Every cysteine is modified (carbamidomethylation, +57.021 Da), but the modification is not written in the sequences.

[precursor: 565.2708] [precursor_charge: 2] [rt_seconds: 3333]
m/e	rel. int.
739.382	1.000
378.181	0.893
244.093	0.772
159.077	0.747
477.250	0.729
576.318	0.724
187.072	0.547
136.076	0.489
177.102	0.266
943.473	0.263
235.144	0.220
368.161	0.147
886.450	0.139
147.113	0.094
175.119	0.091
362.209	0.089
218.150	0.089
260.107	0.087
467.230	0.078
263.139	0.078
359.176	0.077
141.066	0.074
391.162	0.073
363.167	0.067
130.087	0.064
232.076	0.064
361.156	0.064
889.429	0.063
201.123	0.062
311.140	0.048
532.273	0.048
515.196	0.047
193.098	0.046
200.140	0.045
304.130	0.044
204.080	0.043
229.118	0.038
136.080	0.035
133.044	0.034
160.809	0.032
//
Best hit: DAGFYVVCAK [very high, 99%]
PTMs: only the fixed ones; Elemental formula: C51H76N12O15S; Calculated mass: 1128.5274 Da; Backbone bonds with an ion: 8 of 9; Protein match: Titin (Ttn, A2ASS6); Location: 32884-32893; Organism: Mus musculus; Observed mass: 1128.527 Da; Stretches of unproven order: D1-A2
Explained peaks: 130.087 is y1-NH3, 133.044 is Imm-C(cam), 136.076 is Imm-Y, 147.113 is y1, 159.077 is a2, 187.072 is b2, 200.140 is y2-H2O, 201.123 is y2-NH3, 204.080 is internal CA-CO, 218.150 is y2, 232.076 is internal CA, 235.144 is internal YV-CO, 244.093 is b3, 260.107 is internal VC, 263.139 is internal YV, 311.140 is internal FY, 359.176 is internal VVC, 361.156 is y3-NH3, 362.209 is internal YVV, 363.167 is a4, 368.161 is internal GFY, 378.181 is y3, 391.162 is b4, 467.230 is internal GFYV, 477.250 is y4, 576.318 is y5, 739.382 is y6, 886.450 is y7, 943.473 is y8

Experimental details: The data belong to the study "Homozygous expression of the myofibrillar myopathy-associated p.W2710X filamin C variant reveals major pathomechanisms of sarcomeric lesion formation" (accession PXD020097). In terms of species, the sample is from Mus musculus. Sample details: material: soleus muscle fiber sarcoplasm, laser-microdissected; extract: tryptic digest. The digest was prepared with trypsin. The instrument in this experiment was Q Exactive.